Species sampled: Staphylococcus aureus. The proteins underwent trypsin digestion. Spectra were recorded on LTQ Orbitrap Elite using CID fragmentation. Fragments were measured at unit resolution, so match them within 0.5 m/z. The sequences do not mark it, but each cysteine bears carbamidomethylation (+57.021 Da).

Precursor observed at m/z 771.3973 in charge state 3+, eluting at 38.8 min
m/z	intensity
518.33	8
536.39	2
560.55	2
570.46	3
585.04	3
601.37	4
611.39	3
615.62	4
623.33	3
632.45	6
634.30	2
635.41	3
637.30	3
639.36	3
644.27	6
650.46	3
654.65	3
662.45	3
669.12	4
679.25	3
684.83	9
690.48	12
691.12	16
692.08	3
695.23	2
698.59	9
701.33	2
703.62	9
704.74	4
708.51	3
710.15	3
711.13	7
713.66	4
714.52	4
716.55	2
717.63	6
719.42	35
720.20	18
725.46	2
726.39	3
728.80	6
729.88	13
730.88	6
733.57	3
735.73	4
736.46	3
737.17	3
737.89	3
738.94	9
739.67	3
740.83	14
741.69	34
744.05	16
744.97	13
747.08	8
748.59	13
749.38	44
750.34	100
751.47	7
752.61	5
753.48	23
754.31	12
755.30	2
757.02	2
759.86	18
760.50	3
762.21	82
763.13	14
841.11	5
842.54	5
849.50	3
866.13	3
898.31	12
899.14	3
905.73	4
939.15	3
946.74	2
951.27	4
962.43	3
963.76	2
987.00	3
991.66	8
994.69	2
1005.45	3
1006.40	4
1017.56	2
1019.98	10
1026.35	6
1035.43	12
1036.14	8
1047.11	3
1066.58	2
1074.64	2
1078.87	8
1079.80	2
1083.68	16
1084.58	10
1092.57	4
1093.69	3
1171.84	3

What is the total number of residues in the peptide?
21 residues in total.

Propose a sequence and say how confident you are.
#1 GVSPYKFLLSHGFVM[Oxidation]DGEGKK 99%

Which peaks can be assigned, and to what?
518.33 = y5, 1035.43 = y18(2+), 690.48 = y18(3+), 719.42 = y19(3+), 632.45 = b6, 1092.57 = b10, 898.31 = b16(2+), 1019.98 = b19(2+), 1083.68 = b20(2+) or y10, 1093.69 = b10 M+1

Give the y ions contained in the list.
y5, y18 and y19.

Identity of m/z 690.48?
The peak at m/z 690.48 is the ion y18(3+), which here means the last 18 residues (PYKFLLSHGFVMDGEGKK), charge 3+.